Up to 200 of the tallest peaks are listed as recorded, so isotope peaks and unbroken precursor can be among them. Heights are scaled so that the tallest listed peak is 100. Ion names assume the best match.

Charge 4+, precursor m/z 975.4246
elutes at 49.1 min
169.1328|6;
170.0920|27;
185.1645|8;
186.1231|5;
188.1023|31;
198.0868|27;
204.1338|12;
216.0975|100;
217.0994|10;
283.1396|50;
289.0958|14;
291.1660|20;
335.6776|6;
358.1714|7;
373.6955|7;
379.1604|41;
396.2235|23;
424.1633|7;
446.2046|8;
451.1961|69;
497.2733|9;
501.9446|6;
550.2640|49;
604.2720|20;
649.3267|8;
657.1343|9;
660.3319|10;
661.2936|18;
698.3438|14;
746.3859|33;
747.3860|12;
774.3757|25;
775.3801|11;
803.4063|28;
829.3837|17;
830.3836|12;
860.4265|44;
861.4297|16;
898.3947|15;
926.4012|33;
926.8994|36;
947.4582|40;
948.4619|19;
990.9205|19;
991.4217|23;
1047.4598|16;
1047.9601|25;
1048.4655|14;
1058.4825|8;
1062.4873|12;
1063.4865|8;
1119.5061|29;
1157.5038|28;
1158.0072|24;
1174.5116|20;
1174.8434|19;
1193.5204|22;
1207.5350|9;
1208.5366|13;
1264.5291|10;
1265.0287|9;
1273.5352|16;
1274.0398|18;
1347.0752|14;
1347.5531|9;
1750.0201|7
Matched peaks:
y2: 204.1338
y3: 291.1660
y4: 451.1961
y5: 550.2640
y6: 649.3267
y7: 746.3859
y7^2: 373.6955
y8: 803.4063
y9: 860.4265
y10: 947.4582
y11: 1062.4873
y12: 1119.5061
y19^2: 926.4012
y20^2: 990.9205
y21^2: 1047.4598
y23^2: 1157.5038
b2: 216.0975
b3: 379.1604
b6: 661.2936
b7: 774.3757
b11: 1207.5350
y2-18: 186.1231
y25-17^2: 1264.5291
b2-18: 198.0868
b10-18: 1058.4825
a2: 188.1023
internal PGQ: 283.1396
internal C[Carbamidomethyl]Q: 289.0958
internal GGKD: 358.1714
internal PGQI: 396.2235
internal YPGQ: 446.2046
internal PGQIT: 497.2733
b2+i: 217.0994
y7+i: 747.3860
b7+i: 775.3801
y9+i: 861.4297
y19^2+i: 926.8994
y10+i: 948.4619
y20^2+i: 991.4217
y21^2+i: 1047.9601
y21^2+2i: 1048.4655
y11+i: 1063.4865
y23^2+i: 1158.0072
b11+i: 1208.5366
y25-17^2+i: 1265.0287
Likeliest peptide: [Carbamidomethyl]-SAYPGQITSNMFC[Carbamidomethyl]AGYLEGGKDSC[Carbamidomethyl]QGDSGGPVVC[Carbamidomethyl]SGK
Confidence: leaning, 75%
Could also be: anything else [doubtful, 25%]

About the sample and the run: Biological source: Mycolicibacterium smegmatis. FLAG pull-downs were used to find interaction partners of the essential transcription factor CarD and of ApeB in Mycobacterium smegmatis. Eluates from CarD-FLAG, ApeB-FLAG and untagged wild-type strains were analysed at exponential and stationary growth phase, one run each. The sample: material: cells; genotype: wild type (untagged); time: stationary phase (24 h); medium: Middlebrook 7H9 with 0.2% glycerol and 0.05% Tween 80; extract: anti-FLAG immunoprecipitation eluate. Digestion protease: trypsin. Peptides were fragmented with HCD and the spectra were recorded on Orbitrap Fusion Lumos.